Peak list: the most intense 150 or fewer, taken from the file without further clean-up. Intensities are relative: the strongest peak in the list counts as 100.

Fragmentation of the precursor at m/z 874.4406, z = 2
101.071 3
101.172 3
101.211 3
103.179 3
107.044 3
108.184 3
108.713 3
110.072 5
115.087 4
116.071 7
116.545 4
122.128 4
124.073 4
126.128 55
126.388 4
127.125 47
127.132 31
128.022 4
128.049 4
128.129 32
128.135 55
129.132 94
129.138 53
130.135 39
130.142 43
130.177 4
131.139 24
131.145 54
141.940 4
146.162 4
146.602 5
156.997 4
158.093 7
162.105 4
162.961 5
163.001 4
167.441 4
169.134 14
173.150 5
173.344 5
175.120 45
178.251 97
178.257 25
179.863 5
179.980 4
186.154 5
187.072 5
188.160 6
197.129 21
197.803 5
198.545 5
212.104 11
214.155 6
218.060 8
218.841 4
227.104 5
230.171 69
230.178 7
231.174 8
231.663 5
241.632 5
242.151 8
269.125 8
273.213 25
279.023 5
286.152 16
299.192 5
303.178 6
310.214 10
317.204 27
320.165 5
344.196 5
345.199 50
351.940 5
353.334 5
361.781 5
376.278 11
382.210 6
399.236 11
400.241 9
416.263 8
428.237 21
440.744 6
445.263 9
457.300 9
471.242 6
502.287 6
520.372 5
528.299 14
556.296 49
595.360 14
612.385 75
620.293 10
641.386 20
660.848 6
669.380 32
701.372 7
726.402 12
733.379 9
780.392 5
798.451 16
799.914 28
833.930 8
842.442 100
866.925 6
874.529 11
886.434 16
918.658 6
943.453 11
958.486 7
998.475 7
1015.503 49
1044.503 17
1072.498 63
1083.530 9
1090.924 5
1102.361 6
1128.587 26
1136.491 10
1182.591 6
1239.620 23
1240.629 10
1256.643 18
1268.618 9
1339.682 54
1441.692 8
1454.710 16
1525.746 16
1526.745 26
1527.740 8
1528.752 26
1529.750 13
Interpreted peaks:
175.120  y_1
303.178  y_2
416.263  y_3
612.385  y_5
798.451  y_7
958.486  y_8
1015.503  y_9
1128.587  y_10
1256.643  y_11
345.199  b_1
620.293  b_3
733.379  b_4
1136.491  b_8
158.093  y_1-NH3
286.152  y_2-NH3
399.236  y_3-NH3
595.360  y_5-NH3
998.475  y_9-NH3
1239.620  y_11-NH3
1339.682  y_12-CH4SO
428.237  b_2-CH4SO
556.296  b_3-CH4SO
669.380  b_4-CH4SO
726.402  b_5-CH4SO
886.434  b_6-CH4SO
943.453  b_7-CH4SO
1072.498  b_8-CH4SO
1268.618  b_10-CH4SO
317.204  a_1
842.442  prec-CH4SO++
310.214  internal PVL
101.071  immonium Q
230.171  tag ion
126.128  tag reporter
127.125  tag reporter
127.132  tag reporter
128.129  tag reporter
128.135  tag reporter
129.132  tag reporter
129.138  tag reporter
130.135  tag reporter
130.142  tag reporter
131.139  tag reporter
131.145  tag reporter
231.174  tag ion iso1
1240.629  y_11-NH3 iso1
Hits:
1) [TMT6plex]-DM[Oxidation]QIGC[Carbamidomethyl]GEPVLQR, high
Modified residues: a TMT 6/10/11-plex tag on the N-terminus, oxidation on M2 and carbamidomethylation on C6 | Chemical formula: C69[13C]4H123N20[15N]O24S2 | Calculated monoisotopic mass: 1746.8596 Da | Cleavages seen: 10 of 12 | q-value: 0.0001 | Precursor neutral mass: 1746.867 Da

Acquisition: The biological source of the sample is Desulfitobacterium hafniense DCB-2. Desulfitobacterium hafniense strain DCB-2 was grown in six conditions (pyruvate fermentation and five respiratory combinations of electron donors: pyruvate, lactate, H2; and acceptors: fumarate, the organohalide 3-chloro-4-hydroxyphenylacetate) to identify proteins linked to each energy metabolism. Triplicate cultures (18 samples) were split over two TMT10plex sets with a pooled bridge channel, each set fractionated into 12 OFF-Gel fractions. The sample: strain: DCB-2; material: cells; extract: OFF-Gel peptide fraction; fraction: 01. Digestion was done with trypsin. How were the spectra acquired? On Orbitrap Fusion Lumos, using HCD.